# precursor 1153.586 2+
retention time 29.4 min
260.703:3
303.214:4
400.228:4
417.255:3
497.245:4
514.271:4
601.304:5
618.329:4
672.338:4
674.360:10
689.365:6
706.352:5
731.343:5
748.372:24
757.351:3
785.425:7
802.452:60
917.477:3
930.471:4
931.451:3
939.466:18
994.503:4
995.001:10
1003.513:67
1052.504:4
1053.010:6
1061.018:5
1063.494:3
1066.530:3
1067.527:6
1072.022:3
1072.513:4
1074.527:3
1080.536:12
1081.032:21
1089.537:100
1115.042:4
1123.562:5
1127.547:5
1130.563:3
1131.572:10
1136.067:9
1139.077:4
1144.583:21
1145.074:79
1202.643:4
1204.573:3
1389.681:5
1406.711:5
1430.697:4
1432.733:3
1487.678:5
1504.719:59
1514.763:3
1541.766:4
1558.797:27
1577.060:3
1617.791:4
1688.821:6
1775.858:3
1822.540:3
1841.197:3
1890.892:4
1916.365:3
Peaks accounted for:
303.214	y2+ +RK
417.255	y3+ +N
618.329	y5+ +SN
689.365	y6+ +A
802.452	y7+ +I
917.477	y8+ +D
1202.643	y11+ +ATL
1558.797	y14+ +PQM
1003.513	y18++
1061.018	y19++ +D
748.372	b7+
1389.681	b13+
1504.719	b14+ +D
1617.791	b15+ +I
1688.821	b16+ +A
1775.858	b17+ +S
1080.536	b20++ +NNR
400.228	y3-NH3+
514.271	y4-NH3+
601.304	y5-NH3+
672.338	y6-NH3+
785.425	y7-NH3+
1541.766	y14-NH3+
994.503	y18-H2O++
995.001	y18-NH3++
1052.504	y19-NH3++
731.343	b7-NH3+
1487.678	b14-NH3+
1072.022	b20-NH3++
1144.583	parent-H2O++
1145.074	parent-NH3++
1053.010	y19-NH3++ isotope
1081.032	b20++ isotope
Top candidate: GKDFSGRPQMATLDIASNNRK - near certain
Explained intensity: 66%
Cleavages seen: 12 of 20
Protein match: Steroid 17-alpha-hydroxylase/17,20 lyase (CYP17A1, P05093)
Neutral mass: 2305.157 Da
Residues the ladder does not order: G1-K2, F4-R7, P8-M10, A11-L13

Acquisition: Organism(s): Homo sapiens. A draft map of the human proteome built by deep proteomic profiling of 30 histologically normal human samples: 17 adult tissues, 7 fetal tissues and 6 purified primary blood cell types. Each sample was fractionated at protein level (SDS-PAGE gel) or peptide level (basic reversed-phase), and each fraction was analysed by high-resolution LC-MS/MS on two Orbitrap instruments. Recorded for this sample: clinical group: histologically normal; time: fetal; material: testis; extract: basic reversed-phase peptide fractionation; method: basic reversed-phase fractionation, LTQ Orbitrap Elite; fraction: 05. Cleaved with trypsin. The fragments were produced by HCD.